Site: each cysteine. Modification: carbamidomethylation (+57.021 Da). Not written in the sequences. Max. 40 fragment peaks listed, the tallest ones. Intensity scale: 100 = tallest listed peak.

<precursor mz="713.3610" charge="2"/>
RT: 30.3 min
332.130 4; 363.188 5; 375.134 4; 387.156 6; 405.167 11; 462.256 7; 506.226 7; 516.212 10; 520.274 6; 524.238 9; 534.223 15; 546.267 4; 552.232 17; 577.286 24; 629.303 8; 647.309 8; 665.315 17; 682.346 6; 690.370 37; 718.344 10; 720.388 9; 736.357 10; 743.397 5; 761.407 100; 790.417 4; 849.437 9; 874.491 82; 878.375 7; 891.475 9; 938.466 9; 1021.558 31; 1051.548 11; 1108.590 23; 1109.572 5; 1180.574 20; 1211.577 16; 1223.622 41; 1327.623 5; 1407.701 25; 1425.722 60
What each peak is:
761.407: y7
874.491: y8
1425.722: precursor
1223.622: y11
690.370: y6
1021.558: y9
577.286: y5
1108.590: y10
665.315: b6
552.232: b5
534.223: b5-H2O
405.167: b4
736.357: b7
718.344: b7-H2O
849.437: b8
524.238: a5
647.309: b6-H2O
462.256: y4
387.156: b4-H2O
743.397: y7-H2O
363.188: y3
Candidate: TTDSFIAIDVDTK
Match probability: 0.99
Modified residues: none | Molecular formula: C62H100N14O24 | Error: +2.8 ppm | Matched intensity: 76% | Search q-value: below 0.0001

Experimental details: The sample originates from Phytophthora nicotianae. Peptides were generated by digestion with trypsin. Acquired on timsTOF Pro.